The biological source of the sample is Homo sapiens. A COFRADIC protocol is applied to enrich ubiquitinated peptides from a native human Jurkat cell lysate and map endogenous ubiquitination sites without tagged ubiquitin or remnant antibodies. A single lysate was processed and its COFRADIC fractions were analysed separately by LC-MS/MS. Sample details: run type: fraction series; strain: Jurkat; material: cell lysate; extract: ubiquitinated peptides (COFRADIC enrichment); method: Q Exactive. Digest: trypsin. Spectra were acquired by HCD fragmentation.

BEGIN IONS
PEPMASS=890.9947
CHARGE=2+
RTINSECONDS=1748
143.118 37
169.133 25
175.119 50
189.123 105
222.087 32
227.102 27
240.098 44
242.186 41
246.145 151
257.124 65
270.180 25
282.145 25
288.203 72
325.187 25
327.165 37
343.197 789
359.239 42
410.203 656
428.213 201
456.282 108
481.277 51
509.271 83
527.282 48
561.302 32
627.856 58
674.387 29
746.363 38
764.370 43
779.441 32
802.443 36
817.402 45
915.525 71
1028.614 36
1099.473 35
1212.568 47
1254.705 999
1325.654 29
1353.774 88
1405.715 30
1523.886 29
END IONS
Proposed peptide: [Acetyl]-EQKVPEILQLSDALR (98%)
Elemental formula: C78H133N21O26 | Monoisotopic mass: 1779.9731 Da | Error: +1.0 ppm | Matched intensity: 58% | Species: Homo sapiens | Measured neutral mass: 1779.975 Da
Explained peaks: 1254.705 [y11], 410.203 [b3-18], 428.213 [b3], 1353.774 [y12], 509.271 [b4-18], 288.203 [y2], 915.525 [y8], 627.856 [y11^2+], 175.119 [y1], 527.282 [b4], 359.239 [y3], 802.443 [y7], 1028.614 [y9], 561.302 [y5], 1405.715 [b12-17], 674.387 [y6], 227.102 [internal PE]